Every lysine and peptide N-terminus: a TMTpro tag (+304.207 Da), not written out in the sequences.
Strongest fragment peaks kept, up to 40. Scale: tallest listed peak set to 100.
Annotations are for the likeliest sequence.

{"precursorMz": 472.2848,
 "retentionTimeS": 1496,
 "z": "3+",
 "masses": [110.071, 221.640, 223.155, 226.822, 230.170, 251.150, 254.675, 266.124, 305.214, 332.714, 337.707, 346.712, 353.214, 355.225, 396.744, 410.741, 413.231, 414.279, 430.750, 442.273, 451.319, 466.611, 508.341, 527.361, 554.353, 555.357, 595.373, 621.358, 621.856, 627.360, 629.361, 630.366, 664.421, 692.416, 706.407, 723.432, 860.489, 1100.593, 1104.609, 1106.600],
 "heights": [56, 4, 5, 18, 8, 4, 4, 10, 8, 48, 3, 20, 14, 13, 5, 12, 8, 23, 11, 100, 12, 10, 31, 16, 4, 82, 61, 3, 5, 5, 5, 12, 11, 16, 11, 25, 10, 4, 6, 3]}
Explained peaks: 110.07 (Imm-H), 221.64 (b1^2), 223.16 (int LH-CO), 251.15 (int LH), 254.68 (y2^2), 266.12 (int HQ), 305.21 (cleaved tag), 337.71 (b3-H2O^2), 346.71 (b3^2), 353.21 (y4-H2O^2), 410.74 (b4^2), 414.28 (a1), 430.75 (y5^2), 442.27 (b1), 451.32 (y1), 466.61 (precursor-NH3^3), 508.34 (y2), 527.36 (a2), 555.36 (b2), 595.37 (y3), 664.42 (a3), 692.42 (b3), 706.41 (y4-NH3), 723.43 (y4), 860.49 (y5)
Matches:
#1 HLHQSGK 0.99
Molecular formula: C50[13C]14H105N15[15N]4O16
Monoisotopic mass: 1413.8338 Da
Explained intensity: 79%
Backbone bonds with an ion: 6 of 6
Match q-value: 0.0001
Stretches of unproven order: none

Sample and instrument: enzyme=trypsin. Recorded on Orbitrap Fusion Lumos.